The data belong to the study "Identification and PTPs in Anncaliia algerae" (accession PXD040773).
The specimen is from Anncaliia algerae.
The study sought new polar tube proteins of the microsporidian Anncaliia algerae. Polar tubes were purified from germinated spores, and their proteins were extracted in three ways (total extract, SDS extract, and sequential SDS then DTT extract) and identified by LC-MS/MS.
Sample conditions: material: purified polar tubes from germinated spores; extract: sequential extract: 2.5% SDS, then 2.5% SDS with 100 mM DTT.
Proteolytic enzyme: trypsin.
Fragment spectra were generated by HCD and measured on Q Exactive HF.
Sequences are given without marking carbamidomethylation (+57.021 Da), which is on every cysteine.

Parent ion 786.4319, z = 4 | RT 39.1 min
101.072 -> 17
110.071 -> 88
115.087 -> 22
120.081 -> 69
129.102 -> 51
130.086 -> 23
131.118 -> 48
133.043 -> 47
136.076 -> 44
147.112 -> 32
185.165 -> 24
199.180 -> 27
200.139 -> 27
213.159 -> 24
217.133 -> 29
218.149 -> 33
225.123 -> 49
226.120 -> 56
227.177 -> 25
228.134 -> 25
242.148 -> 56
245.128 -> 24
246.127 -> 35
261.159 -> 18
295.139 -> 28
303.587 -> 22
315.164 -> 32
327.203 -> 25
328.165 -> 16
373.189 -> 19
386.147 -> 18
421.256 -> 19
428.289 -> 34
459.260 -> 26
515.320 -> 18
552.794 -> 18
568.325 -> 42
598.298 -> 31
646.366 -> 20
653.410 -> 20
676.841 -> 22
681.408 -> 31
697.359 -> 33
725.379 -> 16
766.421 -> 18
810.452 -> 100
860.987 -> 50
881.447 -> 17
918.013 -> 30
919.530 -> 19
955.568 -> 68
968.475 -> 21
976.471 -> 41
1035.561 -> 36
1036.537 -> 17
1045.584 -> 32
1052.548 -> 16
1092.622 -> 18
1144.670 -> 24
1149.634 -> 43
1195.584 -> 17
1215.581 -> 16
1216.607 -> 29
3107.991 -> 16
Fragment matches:
147.112: y1
218.149: y2
428.289: y4
515.320: y5
646.366: y6
955.568: y9
1092.622: y10
1149.634: y11
860.987: y16^2
918.013: y17^2
227.177: b2
421.256: b4
568.325: b5
681.408: b6
810.452: b7
1035.561: b9
1195.584: b10
598.298: b10^2
129.102: y1-H2O
130.086: y1-NH3
200.139: y2-H2O
315.164: y6-NH3^2
1045.584: y19-H2O^2
199.180: a2
653.410: a6
185.165: int LV-CO
213.159: int LV
226.120: int PQ
228.134: int IN
261.159: int FI
386.147: int PQC
459.260: int PTFL
101.072: imm. Q
110.071: imm. H
120.081: imm. F
133.043: imm. C(cam)
Plausible peptides: {"LIGHFIEPQCINPTFLIGHPLVMSPLAK": 0.99}
PTMs: only the fixed ones
Chemical formula: C147H232N36O36S2
Monoisotopic mass: 3141.6871 Da
Matched intensity: 63%
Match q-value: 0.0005
Source protein: Lysine--tRNA ligase (H312_01264, A0A059F2Q1)
Protein's organism: Anncaliia algerae
Precursor neutral mass: 3141.698 Da
Order not fixed by the main ion series: G3-H4, P8-Q9, P13-I17, P20-V22, P25-L26